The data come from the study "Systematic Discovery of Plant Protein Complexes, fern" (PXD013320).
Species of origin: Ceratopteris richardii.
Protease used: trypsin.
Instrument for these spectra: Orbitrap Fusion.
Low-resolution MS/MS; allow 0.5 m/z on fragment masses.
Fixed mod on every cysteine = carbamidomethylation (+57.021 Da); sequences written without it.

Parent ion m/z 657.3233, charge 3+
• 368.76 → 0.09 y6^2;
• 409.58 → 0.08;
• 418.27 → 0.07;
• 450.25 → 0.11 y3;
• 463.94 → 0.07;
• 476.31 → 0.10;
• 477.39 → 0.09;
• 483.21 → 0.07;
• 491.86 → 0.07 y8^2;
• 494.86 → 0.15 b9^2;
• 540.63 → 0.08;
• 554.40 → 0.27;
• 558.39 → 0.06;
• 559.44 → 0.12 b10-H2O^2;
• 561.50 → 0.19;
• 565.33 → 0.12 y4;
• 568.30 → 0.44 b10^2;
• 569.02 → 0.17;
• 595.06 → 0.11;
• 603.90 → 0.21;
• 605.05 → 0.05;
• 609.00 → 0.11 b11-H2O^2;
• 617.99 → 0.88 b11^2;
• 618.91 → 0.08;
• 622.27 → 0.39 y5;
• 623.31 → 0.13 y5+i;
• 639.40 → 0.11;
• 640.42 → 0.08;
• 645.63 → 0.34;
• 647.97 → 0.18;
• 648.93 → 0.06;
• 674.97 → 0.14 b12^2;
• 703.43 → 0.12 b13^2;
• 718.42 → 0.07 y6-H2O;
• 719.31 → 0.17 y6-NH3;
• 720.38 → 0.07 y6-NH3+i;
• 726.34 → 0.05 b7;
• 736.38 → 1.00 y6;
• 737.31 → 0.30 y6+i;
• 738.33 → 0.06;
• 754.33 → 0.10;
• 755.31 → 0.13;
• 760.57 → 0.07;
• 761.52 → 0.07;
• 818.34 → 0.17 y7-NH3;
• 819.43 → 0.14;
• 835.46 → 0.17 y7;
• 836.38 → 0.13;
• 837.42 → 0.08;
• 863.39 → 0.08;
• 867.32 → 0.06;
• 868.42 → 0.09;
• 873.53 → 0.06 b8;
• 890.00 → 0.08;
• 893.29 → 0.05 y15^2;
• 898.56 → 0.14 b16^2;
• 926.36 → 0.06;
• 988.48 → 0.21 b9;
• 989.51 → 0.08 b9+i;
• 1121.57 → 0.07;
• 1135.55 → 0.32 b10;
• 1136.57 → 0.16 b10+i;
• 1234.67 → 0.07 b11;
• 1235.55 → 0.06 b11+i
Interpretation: LALHGAYFDFVNGDFQR, 0.99
Mods: none
Elemental formula: C92H128N24O25
Theoretical neutral mass: 1968.9482 Da
Share of listed intensity explained: 62%
Backbone bonds with an ion: 10 of 16
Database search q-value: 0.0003
Order not fixed by the main ion series: L1-A2, L3-Y7, F15-Q16